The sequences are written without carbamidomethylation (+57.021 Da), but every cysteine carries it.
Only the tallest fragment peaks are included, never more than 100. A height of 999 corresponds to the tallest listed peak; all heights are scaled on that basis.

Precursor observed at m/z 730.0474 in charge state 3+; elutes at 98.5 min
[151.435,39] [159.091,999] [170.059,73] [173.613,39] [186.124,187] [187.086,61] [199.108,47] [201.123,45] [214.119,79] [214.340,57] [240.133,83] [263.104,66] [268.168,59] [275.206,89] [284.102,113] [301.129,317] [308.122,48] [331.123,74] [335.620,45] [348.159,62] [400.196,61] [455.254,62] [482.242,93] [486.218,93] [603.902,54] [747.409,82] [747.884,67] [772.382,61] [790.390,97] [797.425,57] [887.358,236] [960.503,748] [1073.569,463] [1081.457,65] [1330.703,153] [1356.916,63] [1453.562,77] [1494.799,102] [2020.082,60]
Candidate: (pyro)-QAIWNVYGSILGIEQEEKK [fairly high]
Formula: C100H154N24O31 | Calculated mass: 2187.1212 Da | Backbone bonds with an ion: 7 of 18 | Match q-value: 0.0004 | From protein: Uncharacterized protein (SMACR_01063, A0A8S8ZGW3) | Residues: 534-552 | Measured neutral mass: 2187.120 Da | Residues whose order the peaks leave open: Q1-W4, N5-V6, G8-I10, G12-I13, E14-E17
Annotated peaks: y2+ = 275.206, y6+ = 790.390, y8+ = 960.503, y9+ = 1073.569, y12+ = 1330.703, y13++ = 747.409, b4+ = 482.242, y6-H2O+ = 772.382, a3+ = 268.168, internal NV-CO = 186.124, internal SI = 201.123, internal NV = 214.119, internal WN = 301.129, internal YGS = 308.122, internal WNV = 400.196, Imm-W = 159.091

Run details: The sample originates from Sordaria macrospora. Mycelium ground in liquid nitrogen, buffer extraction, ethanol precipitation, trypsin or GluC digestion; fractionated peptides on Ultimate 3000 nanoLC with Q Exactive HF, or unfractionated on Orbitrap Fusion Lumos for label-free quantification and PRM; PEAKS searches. The proteins underwent trypsin digestion.